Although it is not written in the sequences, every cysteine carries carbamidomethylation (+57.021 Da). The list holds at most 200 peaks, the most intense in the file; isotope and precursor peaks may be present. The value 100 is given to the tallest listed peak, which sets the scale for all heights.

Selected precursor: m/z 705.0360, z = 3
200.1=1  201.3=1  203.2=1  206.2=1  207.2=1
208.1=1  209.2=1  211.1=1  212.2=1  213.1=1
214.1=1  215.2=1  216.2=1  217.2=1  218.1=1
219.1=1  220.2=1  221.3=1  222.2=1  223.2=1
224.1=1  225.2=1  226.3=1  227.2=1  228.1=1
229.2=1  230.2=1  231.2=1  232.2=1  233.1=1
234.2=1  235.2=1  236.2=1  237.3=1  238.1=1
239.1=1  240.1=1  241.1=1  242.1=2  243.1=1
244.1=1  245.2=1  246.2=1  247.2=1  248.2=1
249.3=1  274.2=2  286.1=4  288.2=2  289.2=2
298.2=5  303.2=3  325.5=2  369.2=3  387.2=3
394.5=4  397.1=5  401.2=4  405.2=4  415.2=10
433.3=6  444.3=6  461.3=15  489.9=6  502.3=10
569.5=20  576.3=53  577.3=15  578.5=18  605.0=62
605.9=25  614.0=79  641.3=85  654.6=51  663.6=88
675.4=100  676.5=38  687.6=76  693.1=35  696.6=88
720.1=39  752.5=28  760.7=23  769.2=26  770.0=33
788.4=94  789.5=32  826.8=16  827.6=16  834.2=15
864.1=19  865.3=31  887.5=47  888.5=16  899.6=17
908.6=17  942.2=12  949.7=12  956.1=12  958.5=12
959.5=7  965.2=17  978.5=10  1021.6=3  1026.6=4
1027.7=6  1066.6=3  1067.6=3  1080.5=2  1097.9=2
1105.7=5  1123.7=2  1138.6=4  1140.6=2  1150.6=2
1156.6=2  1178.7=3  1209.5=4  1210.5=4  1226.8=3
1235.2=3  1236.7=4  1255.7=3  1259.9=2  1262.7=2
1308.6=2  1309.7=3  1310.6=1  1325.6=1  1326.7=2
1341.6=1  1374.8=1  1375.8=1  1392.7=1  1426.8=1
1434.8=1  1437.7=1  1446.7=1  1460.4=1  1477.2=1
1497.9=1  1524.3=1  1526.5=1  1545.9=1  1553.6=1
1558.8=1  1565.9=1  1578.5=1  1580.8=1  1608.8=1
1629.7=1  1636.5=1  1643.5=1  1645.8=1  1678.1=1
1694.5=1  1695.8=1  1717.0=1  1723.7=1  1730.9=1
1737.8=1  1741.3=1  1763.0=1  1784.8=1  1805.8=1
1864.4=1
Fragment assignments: 298.2 is y2+ +IR(+10.01), 461.3 is y3+ +Y, 576.3 is y4+ +D, 675.4 is y5+ +V, 788.4 is y6+ +L, 887.5 is y7+ +V, 958.5 is y8+ +A, 1105.7 is y9+ +F, 1259.9 is y11+ +GP, 687.6 is y12++ +D, 949.7 is y17++, 578.5 is b11++, 1226.8 is b12+ +A, 614.0 is b12++, 663.6 is b13++ +V, 720.1 is b14++ +L, 769.2 is b15++ +V, 826.8 is b16++ +D, 908.6 is b17++ +Y, 965.2 is b18++ +I, 401.2 is b4-NH3+, 1138.6 is b11-NH3+, 569.5 is b11-H2O++, 1209.5 is b12-NH3+, 605.0 is b12-H2O++, 654.6 is b13-H2O++, 956.1 is b18-H2O++, 289.2 is a3+, 577.3 is y4+ iso1, 676.5 is y5+ iso1, 789.5 is y6+ iso1, 888.5 is y7+ iso1, 959.5 is y8+ iso1
Interpretation: QSTTHLADGPFAVLVDYIR(+10.01)
Certainty: 0.99
Also possible: nothing close
Mods: a heavy SILAC label on R19 | Calculated mass: 2112.0879 Da | Explained intensity: 62% | Cleavages seen: 12 of 18 | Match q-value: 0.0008 | From protein: E3 ubiquitin-protein ligase HUWE1 (HUWE1, Q7Z6Z7) | Protein's organism: Homo sapiens | Precursor neutral mass: 2112.086 Da

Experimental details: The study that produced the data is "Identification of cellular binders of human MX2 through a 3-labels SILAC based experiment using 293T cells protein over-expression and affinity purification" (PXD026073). The sample was sourced from Homo sapiens. The proteins had been digested by trypsin. The instrument was LTQ Orbitrap Velos. Low-resolution MS/MS; allow 0.5 m/z on fragment masses.